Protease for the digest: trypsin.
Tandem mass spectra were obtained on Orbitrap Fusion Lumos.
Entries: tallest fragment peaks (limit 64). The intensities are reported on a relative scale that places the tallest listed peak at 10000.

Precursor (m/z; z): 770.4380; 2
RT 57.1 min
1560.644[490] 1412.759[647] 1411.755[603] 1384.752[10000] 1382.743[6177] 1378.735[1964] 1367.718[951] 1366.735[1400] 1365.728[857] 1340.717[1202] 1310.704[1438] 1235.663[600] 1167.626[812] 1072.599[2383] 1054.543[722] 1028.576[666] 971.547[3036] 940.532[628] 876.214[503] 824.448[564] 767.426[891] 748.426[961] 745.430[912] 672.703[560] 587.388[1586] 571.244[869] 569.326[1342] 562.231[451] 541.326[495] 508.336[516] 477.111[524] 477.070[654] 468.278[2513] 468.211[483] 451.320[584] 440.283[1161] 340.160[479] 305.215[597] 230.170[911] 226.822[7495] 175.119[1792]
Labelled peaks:
| m/z | ion |
|---|---|
| 175.119 | y1 +R |
| 587.388 | y5 |
| 971.547 | y9 |
| 1072.599 | y10 +T |
| 468.278 | b1 +[+304.2071]-Y |
| 569.326 | b2 +T |
| 767.426 | b4 +PT |
| 824.448 | b5 +G |
| 1054.543 | b7 +ET |
| 1167.626 | b8 +I |
| 440.283 | a1 |
| 541.326 | a2 |
| 305.215 | whole tag |
Best match: [+304.2071]-YTPTGETIVVR (very strong)
Cleavages seen: 8 of 10
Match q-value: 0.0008
Neutral mass: 1538.861 Da
Order taken from the database: P3-T4